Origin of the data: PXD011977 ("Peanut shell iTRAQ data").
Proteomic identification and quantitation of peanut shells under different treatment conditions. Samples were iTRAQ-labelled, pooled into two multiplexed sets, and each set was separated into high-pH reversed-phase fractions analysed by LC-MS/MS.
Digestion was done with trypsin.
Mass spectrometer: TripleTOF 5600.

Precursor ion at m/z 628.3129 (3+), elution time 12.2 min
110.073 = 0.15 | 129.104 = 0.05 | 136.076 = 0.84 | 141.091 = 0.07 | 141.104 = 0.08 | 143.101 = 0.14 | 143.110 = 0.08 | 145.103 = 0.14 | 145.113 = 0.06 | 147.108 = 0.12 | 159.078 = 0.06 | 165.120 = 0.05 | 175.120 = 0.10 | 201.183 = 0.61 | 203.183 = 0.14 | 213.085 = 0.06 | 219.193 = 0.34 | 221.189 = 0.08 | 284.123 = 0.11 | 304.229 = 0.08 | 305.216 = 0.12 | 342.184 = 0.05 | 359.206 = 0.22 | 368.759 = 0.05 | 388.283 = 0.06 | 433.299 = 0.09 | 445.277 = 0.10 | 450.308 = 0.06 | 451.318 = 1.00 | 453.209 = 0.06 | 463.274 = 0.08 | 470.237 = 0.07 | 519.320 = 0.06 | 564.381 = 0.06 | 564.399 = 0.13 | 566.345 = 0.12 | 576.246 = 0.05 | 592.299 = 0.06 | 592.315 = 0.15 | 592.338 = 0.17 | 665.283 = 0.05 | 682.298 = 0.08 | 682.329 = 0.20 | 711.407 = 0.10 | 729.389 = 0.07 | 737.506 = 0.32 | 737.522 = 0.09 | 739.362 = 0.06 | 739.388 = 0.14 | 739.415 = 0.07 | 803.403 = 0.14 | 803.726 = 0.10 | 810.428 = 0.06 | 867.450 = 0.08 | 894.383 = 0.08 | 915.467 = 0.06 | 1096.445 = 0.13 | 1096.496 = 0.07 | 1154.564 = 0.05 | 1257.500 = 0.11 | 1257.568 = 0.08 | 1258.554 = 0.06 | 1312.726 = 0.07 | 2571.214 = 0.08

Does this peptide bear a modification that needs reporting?
Yes; an iTRAQ 8-plex tag on the N-terminus and an iTRAQ 8-plex tag on K12.

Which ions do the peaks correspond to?
451.32 y1 +K(itraq8), 566.35 y2 +D, 915.47 y5 +GEY, 463.27 b2 +(itraq8)-GT, 592.32 b3 +E, 739.39 b4 +F, 810.43 b5 +A, 867.45 b6 +G, 1154.56 b9 +TGE, 711.41 y3-H2O, 445.28 b2-H2O, 136.08 Y immonium

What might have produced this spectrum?
(itraq8)-GTEFAGTGEYDK(itraq8)
Match confidence: 0.99

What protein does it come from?
Peptide-methionine (R)-S-oxide reductase (Ahy_A10g050899, A0A445BAW2), residues 111 to 122.